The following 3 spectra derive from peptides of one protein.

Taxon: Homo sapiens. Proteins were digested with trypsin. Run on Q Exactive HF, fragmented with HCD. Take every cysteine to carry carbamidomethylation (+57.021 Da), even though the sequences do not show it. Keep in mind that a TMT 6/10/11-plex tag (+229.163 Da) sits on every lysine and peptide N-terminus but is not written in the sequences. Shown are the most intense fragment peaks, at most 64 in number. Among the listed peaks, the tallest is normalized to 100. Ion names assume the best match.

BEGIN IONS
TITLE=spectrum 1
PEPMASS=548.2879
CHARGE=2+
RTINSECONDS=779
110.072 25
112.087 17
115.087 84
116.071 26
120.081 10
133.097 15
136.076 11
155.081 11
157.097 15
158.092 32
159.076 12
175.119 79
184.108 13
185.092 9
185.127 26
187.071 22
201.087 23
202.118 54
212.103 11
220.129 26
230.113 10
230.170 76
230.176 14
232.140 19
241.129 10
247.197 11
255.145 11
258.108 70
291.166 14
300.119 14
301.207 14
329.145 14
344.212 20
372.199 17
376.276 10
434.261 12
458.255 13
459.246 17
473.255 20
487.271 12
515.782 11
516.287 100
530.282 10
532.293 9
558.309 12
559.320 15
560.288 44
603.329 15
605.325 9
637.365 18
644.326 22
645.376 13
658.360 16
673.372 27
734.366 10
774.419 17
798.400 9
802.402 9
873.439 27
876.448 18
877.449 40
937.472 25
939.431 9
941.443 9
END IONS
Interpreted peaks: 112.087: immonium R-NH3, 158.092: y1-NH3, 175.119: y1, 230.170: cleaved tag, 344.212: b1, 473.255: b2, 516.287: parent-CH4SO^2, 532.293: a3, 559.320: y5-CH4SO, 560.288: b3, 645.376: a4, 673.372: b4, 774.419: b5
Rank 1: NESLTM[+15.9949]R (confidence 98%)

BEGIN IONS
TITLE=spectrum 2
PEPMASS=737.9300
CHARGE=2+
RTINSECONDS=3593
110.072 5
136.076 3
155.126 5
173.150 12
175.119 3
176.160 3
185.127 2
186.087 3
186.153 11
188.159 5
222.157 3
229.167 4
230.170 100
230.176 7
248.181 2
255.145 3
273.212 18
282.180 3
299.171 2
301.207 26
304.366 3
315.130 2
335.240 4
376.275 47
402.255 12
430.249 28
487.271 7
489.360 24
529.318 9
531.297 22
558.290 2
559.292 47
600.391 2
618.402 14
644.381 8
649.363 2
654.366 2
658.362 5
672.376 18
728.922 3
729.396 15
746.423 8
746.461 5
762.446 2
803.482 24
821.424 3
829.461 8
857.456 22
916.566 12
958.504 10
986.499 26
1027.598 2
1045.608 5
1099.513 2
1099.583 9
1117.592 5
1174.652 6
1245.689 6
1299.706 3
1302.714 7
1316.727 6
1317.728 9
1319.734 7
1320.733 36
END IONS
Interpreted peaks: 186.087: internal-GQ, 230.170: cleaved tag, 273.212: a1, 299.171: internal-LGQ, 301.207: b1, 315.130: internal-GQE, 376.275: y1, 402.255: a2, 430.249: b2, 489.360: y2, 531.297: a3, 559.292: b3, 600.391: y3-H2O, 618.402: y3, 644.381: a4, 654.366: b4-H2O, 672.376: b4, 728.922: parent-H2O^2, 729.396: b5, 746.461: y4, 803.482: y5, 829.461: a6, 857.456: b6, 916.566: y6, 958.504: a7, 986.499: b7, 1027.598: y7-H2O, 1045.608: y7, 1099.583: b8, 1174.652: y8
Rank 1: AEELGQELK (confidence 99%)
Probable second peptide in the scan: ALDEYYDK, 2+, precursor 737.90. Ions: 529.318: b3, 658.362: b4, 821.424: b5, 1099.513: b7

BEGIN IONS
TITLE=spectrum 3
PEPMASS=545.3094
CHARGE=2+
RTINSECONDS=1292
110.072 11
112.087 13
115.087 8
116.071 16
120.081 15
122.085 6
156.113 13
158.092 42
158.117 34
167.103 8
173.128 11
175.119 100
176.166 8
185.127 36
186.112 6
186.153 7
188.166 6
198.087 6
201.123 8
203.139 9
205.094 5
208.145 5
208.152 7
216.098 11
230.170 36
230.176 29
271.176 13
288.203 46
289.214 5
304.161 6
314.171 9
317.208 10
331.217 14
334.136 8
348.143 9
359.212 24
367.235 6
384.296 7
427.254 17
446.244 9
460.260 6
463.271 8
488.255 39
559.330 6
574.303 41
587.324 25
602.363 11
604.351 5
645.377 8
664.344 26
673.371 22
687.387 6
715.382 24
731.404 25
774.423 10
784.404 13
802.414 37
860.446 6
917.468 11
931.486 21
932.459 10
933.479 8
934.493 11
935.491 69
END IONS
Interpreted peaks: 112.087: immonium R-NH3, 158.092: y1-NH3, 175.119: y1, 230.170: cleaved tag, 271.176: y2-NH3, 288.203: y2, 331.217: a1, 359.212: b1, 460.260: a2, 488.255: b2, 559.330: a3, 587.324: b3, 602.363: y5, 687.387: a4, 715.382: b4, 731.404: y6, 774.423: a5, 784.404: b5-H2O, 802.414: b5
Rank 1: EEVQSLR (confidence 95%)

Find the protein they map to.
Nuclear mitotic apparatus protein 1 (NUMA1, Q14980).